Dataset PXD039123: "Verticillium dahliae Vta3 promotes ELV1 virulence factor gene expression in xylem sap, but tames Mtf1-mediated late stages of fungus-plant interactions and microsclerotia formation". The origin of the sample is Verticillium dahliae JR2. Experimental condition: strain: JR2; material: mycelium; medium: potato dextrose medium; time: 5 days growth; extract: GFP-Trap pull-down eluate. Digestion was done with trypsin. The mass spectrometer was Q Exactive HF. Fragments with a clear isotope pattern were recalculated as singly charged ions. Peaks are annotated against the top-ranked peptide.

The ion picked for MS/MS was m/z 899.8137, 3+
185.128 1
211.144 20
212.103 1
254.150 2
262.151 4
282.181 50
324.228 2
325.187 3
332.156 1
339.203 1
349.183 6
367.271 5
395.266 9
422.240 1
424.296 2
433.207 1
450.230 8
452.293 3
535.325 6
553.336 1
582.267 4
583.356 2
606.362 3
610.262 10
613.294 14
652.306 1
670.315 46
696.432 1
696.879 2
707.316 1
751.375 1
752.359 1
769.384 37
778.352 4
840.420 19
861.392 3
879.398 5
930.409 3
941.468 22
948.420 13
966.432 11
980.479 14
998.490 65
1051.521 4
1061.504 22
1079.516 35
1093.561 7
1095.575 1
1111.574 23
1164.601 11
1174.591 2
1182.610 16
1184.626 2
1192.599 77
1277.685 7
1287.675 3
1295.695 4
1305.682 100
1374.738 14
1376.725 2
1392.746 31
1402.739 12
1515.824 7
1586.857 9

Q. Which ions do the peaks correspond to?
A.
262.151  y2
349.183  y3
450.230  y4
613.294  y5
670.315  y6
769.384  y7
840.420  y8
941.468  y9
998.490  y10
1111.574  y11
1182.610  y12
1295.695  y13
1392.746  y14
696.879  y14++
610.262  b5
707.316  b6
778.352  b7
879.398  b8
966.432  b9
1079.516  b10
1192.599  b11
1305.682  b12
1402.739  b13
1515.824  b14
1586.857  b15
332.156  y3-NH3
433.207  y4-NH3
652.306  y6-H2O
751.375  y7-H2O
752.359  y7-NH3
980.479  y10-H2O
1093.561  y11-H2O
1164.601  y12-H2O
1277.685  y13-H2O
1374.738  y14-H2O
861.392  b8-H2O
948.420  b9-H2O
1061.504  b10-H2O
1174.591  b11-H2O
1287.675  b12-H2O
582.267  a5
1051.521  a10
185.128  IA internal
211.144  LP internal
282.181  PIA internal
324.228  LLP internal
395.266  LPIA internal
553.336  PIALGT internal

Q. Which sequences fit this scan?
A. [Gln->pyro-Glu]-QVFDHPATSILLPIALGTAVGYTSSR
Reliability: very high

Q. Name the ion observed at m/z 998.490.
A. Identity of m/z 998.490: y10 - the last 10 residues (GTAVGYTSSR), charge 1+.

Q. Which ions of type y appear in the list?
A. y2, y3, y4, y5, y6, y7, y8, y9, y10, y11, y12, y13 and y14.

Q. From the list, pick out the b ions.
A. b5, b6, b7, b8, b9, b10, b11, b12, b13, b14 and b15.